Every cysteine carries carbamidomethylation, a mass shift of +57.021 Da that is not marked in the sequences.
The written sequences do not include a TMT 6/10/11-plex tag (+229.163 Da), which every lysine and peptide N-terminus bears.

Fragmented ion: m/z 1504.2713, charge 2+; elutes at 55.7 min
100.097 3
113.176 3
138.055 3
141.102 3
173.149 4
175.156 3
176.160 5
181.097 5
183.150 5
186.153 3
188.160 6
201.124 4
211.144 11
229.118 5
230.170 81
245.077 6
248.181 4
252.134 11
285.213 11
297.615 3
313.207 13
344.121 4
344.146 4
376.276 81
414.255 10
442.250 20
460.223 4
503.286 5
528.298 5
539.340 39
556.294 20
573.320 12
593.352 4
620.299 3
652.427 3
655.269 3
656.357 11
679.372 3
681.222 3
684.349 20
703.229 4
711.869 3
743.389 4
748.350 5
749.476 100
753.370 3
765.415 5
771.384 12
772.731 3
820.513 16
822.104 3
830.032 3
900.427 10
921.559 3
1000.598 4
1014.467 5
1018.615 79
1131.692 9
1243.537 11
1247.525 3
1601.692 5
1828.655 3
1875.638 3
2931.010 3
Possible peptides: {"M(+15.99)ENQSENNDIDEVIIPTAPLYK": "probable, 90%"}
Monoisotopic mass: 3006.5262 Da; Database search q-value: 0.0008; Protein match: Tumor susceptibility gene 101 protein (Tsg101, Q61187); Position in protein: 306-327
What each peak is:
183.150  int(IP-CO)
201.124  int(DI-CO)
211.144  int(IP)
229.118  int(DI)
230.170  cleaved tag
245.077  int(DE)
344.121  int(NND)
344.146  int(DID)
376.276  y1
442.250  b2-CH4SO
539.340  y2
556.294  b3-CH4SO
652.427  y3
684.349  b4-CH4SO
748.350  b4
749.476  y4
771.384  b5-CH4SO
820.513  y5
900.427  b6-CH4SO
921.559  y6
1000.598  y7-H2O
1014.467  b7-CH4SO
1018.615  y7
1131.692  y8
1243.537  b9-CH4SO

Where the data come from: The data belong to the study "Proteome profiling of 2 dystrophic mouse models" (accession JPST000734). Organism(s): Mus musculus. Experimental condition: strain: C57BL/6 background; material: tibialis anterior muscle; health: mixed: healthy and Duchenne muscular dystrophy models; time: 80 weeks of age; multiplexed genotypes: wild type, mdx, mdx52 (3 mice each); fraction: IEF fraction 10. Enzymatic digestion was performed using trypsin. The spectra come from Q Exactive, and fragmentation was by HCD.